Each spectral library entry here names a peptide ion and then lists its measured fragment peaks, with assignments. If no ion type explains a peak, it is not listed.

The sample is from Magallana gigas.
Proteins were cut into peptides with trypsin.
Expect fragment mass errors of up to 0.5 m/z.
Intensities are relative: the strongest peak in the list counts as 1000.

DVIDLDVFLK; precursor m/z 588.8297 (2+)
[187.11, 175] [a2] [215.12, 168] [b2] [328.27, 101] [b3] [407.32, 96] [y3] [443.30, 104] [b4] [481.83, 243] [y8++] [506.38, 62] [y4] [538.27, 63] [b5-H2O] [556.32, 117] [b5] [579.92, 184] [parent-H2O++]
[621.39, 191] [y5] [734.48, 173] [y6] [770.37, 71] [b7] [849.49, 659] [y7] [917.40, 66] [b8] [962.58, 1000] [y8] [1030.47, 117] [b9]
Confidence in the match: 0.99

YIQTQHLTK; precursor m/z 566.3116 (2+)
[230.17, 92] [y2-H2O] [249.18, 384] [a2] [277.23, 145] [b2] [405.28, 101] [b3] [428.43, 295] [y7++] [481.27, 240] [y4-NH3] [498.36, 199] [y4] [557.50, 1000] [parent-H2O++] [626.37, 153] [y5] [727.41, 378] [y6]
[728.40, 194] [y6 isotope] [838.47, 140] [y7-NH3] [855.43, 617] [y7] [856.44, 294] [y7 isotope] [884.43, 114] [b7] [985.51, 94] [b8]
Confidence in the match: 0.99

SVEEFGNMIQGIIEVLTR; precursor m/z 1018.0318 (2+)
[389.30, 378] [y3] [488.28, 252] [y4] [617.33, 554] [y5] [730.46, 993] [y6] [731.45, 267] [y6 isotope] [746.34, 168] [b7-NH3] [843.51, 189] [y7] [860.56, 322] [y15++] [876.41, 215] [b8-H2O] [877.34, 282] [b8-NH3]
[894.35, 305] [b8] [900.50, 1000] [y8] [901.52, 478] [y8 isotope] [925.14, 202] [y16++] [989.51, 202] [b9-H2O] [1028.54, 878] [y9] [1029.58, 371] [y9 isotope] [1118.45, 155] [b10-NH3] [1135.40, 253] [b10] [1141.63, 757] [y10]
[1142.63, 355] [y10 isotope] [1272.77, 211] [y11] [1287.68, 174] [b12-H2O] [1305.66, 342] [b12] [1306.63, 178] [b12 isotope] [1386.76, 198] [y12] [1387.61, 163] [y12 isotope] [1418.62, 203] [b13] [1419.67, 156] [b13 isotope] [1443.67, 319] [y13]
[1444.74, 273] [y13 isotope] [1646.73, 335] [b15] [1647.71, 214] [b15 isotope]
Confidence in the match: 0.99